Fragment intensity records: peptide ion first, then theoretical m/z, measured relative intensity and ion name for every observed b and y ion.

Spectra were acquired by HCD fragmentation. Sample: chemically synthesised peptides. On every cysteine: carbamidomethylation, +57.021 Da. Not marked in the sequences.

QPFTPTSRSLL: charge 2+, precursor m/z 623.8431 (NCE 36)
132.102 3 y1
226.119 1 b2
245.186 1 y2
373.187 2 b3
387.229 10 y7++
488.319 2 y4
501.754 1 b9++
558.296 12 b10++
575.351 9 y5
676.399 14 y6
773.452 100 y7
874.499 15 y8
1021.568 39 y9
1118.620 2 y10

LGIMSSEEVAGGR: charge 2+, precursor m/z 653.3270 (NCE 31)
171.113 8 b2
175.119 3 y1
232.140 1 y2
284.197 32 b3
289.162 9 y3
360.199 14 y4
415.237 2 b4
459.267 10 y5
511.732 3 y10++
588.310 16 y6
589.301 2 b6
717.353 17 y7
718.344 2 b7
804.385 39 y8
891.417 100 y9
1022.457 72 y10
1135.541 4 y11
1192.563 14 y12

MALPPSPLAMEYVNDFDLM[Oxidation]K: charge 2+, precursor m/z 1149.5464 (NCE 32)
147.113 8 y1
203.085 29 b2
294.148 18 y2
316.169 13 b3
407.232 13 y3
413.222 6 b4
510.274 1 b5
522.259 6 y4
597.307 5 b6
669.328 11 y5
694.359 10 b7
784.355 4 y6
807.443 2 b8
851.397 6 y14++
894.913 2 y15++
898.398 9 y7
943.439 6 y16++
991.966 100 y17++
997.466 4 y8
1160.529 6 y9
1289.572 5 y10
1420.612 5 y11
1491.649 6 y12
1604.734 2 y13
1701.786 9 y14
1788.818 1 y15
1885.871 4 y16
1982.924 2 y17

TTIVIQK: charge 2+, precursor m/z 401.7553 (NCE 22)
147.113 7 y1
203.103 46 b2
275.171 8 y2
300.708 7 y5++
316.187 4 b3
351.231 5 y6++
388.255 18 y3
415.255 4 b4
487.324 36 y4
600.408 100 y5
701.456 16 y6

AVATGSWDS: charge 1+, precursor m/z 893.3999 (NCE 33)
171.113 100 b2
221.077 11 y2
242.150 75 b3
343.198 38 b4
400.219 16 b5
407.156 57 y3
487.251 27 b6
494.188 11 y4
551.210 12 y5
652.257 40 y6
673.330 8 b7
723.294 21 y7
788.357 11 b8

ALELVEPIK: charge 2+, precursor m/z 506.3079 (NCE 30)
147.113 8 y1
185.128 55 b2
260.197 12 y2
293.184 2 y5++
314.171 22 b3
357.250 59 y3
427.255 4 b4
486.292 16 y4
585.361 30 y5
698.445 50 y6
827.487 100 y7

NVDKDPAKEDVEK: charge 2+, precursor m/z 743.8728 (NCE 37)
147.113 19 y1
214.119 30 b2
276.155 22 y2
329.146 10 b3
375.224 9 y3
457.241 5 b4
458.243 10 y8++
490.251 13 y4
572.267 37 b5
619.293 15 y5
637.317 13 y11++
747.388 12 y6
818.425 6 y7
915.478 100 y8
1030.505 20 y9
1112.522 5 b10
1158.600 6 y10
1273.627 14 y11